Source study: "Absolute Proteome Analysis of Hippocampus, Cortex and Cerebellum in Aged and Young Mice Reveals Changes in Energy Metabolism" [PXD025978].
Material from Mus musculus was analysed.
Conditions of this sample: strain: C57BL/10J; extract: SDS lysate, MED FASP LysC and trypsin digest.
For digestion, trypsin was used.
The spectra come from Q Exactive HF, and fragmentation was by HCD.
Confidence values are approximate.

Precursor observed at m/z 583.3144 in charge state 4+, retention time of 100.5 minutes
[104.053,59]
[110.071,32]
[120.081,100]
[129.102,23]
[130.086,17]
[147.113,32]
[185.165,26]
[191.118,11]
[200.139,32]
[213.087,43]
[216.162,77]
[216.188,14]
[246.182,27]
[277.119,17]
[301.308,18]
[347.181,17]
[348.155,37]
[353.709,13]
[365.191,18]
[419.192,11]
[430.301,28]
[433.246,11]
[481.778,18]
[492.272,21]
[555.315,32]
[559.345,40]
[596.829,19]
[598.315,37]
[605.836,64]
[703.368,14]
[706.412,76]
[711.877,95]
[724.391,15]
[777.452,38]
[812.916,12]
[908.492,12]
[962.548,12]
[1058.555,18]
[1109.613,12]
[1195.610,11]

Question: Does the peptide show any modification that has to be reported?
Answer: No, nothing to report.

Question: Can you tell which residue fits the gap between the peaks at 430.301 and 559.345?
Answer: Between the peaks lies a gap of 129.044, matching glutamate (E), for which the residue mass is 129.043.

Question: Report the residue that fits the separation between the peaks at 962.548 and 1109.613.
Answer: Difference 147.065, in line with phenylalanine (F) (residue mass 147.068).

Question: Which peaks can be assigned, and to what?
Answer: y1 at 147.113; y2 at 246.182; y4 at 430.301; y5 at 559.345; y6 at 706.412; y6++ at 353.709; y7 at 777.452; y8 at 908.492; b3 at 365.191; b9 at 962.548; b9++ at 481.778; b10 at 1109.613; b10++ at 555.315; b11++ at 605.836; b13++ at 711.877; b15++ at 812.916; y1-H2O at 129.102; y1-NH3 at 130.086; b3-H2O at 347.181; b11-H2O++ at 596.829; b13-NH3++ at 703.368; a2 at 200.139; PD internal at 213.087; FE internal at 277.119; AFE internal at 348.155; AFEA internal at 419.192; imm M at 104.053; imm H at 110.071; imm F at 120.081

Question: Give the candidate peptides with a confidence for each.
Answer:
  NIHGIRTGLFTPDMAFEAIVK: very high

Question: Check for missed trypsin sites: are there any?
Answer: Missed cleavage count: 1; located after R6.

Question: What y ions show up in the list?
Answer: y1, y2, y4, y5, y6, y7 and y8.

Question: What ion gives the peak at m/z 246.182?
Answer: m/z 246.182 is assigned as y2, that is, the last 2 residues (VK), charge 1+.